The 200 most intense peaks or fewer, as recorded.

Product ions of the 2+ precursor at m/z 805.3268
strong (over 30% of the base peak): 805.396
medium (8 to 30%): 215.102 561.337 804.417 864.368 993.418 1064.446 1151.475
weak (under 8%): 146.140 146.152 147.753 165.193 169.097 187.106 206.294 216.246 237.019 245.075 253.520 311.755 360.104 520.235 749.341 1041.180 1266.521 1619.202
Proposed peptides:
  VDEDSAEDTQSNDGK (almost certain, 99%)
Elemental formula: C61H96N18O33 | Explained intensity: 34% | Species: Homo sapiens
Peak identities: 520.235 y(5) | 749.341 y(7) | 864.368 y(8) | 993.418 y(9) | 1064.446 y(10) | 1151.475 y(11) | 215.102 b(2) | 187.106 a(2) | 245.075 internal-DE | 360.104 internal-DED

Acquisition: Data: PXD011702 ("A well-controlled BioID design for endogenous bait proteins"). Sample source (organism): Homo sapiens. Proteins were digested with trypsin. Spectrometer: Q Exactive. These are deconvoluted peaks, so an ion of higher charge, the precursor included, can appear at its 1+ m/z.